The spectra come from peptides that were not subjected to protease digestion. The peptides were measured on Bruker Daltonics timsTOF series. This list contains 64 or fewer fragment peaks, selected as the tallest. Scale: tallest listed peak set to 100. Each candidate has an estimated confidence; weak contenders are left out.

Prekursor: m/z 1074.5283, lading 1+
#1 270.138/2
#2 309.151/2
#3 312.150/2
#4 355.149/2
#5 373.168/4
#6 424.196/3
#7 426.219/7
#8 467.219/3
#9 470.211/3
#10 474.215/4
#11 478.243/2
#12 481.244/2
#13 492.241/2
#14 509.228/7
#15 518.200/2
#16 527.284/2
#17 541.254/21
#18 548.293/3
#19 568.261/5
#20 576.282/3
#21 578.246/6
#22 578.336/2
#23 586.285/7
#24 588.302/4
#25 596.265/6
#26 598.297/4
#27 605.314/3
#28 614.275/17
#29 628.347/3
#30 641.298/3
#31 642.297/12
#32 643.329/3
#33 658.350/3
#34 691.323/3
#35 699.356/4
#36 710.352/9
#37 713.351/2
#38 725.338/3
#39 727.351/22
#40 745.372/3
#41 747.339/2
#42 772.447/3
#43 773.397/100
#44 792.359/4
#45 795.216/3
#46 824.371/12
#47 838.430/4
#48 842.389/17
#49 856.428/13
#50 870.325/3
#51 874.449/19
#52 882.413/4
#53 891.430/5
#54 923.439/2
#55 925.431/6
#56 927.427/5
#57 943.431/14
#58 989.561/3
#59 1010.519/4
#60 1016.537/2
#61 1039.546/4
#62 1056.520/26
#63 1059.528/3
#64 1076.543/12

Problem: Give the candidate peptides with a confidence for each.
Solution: AETPAGSLDTL
Posterior probability: 99%

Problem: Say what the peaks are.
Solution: [(373.168, "internal-GSLD"), (470.211, "b(5)"), (509.228, "b(6)-H2O"), (541.254, "internal-PAGSLD"), (548.293, "y(5)"), (586.285, "a(7)"), (596.265, "b(7)-H2O"), (605.314, "y(6)"), (614.275, "b(7)"), (658.350, "y(7)-H2O"), (699.356, "a(8)"), (727.351, "b(8)"), (773.397, "y(8)"), (824.371, "b(9)-H2O"), (842.389, "b(9)"), (856.428, "y(9)-H2O"), (874.449, "y(9)"), (925.431, "b(10)-H2O"), (943.431, "b(10)"), (1056.520, "parent-H2O")]